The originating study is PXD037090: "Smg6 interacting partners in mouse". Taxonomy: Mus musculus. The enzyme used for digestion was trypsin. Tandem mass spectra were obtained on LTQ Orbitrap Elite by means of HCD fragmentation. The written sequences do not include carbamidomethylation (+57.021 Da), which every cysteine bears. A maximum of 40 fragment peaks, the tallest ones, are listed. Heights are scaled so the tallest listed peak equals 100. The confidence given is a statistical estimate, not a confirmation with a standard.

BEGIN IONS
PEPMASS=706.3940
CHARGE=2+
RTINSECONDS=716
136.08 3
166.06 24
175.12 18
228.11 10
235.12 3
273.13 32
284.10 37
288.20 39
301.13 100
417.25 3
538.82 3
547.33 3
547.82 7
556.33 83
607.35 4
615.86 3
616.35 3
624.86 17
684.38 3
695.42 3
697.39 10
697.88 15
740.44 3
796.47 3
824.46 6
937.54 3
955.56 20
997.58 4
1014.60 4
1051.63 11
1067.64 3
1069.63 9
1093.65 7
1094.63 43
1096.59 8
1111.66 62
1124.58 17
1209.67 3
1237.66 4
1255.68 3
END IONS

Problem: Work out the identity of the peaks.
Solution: b2 (301.13) | y10++ (556.33) | y10 (1111.66) | y10-NH3 (1094.63) | y2 (288.20) | a2 (273.13) | y1 (175.12) | b10 (1124.58) | y11++ (624.86) | parent-NH3++ (697.88) | parent-H2O++ (697.39) | a10 (1096.59) | y10-NH3++ (547.82) | y10-H2O (1093.65) | y9 (1014.60) | b11 (1237.66) | y9-NH3 (997.58) | Y immonium (136.08) | a11 (1209.67) | y6-NH3 (740.44) | y11-NH3++ (616.35) | y3 (417.25) | y10-H2O++ (547.33) | y11-H2O++ (615.86) | internal HP (235.12)

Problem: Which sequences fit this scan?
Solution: YHPGTVALREIR (secure)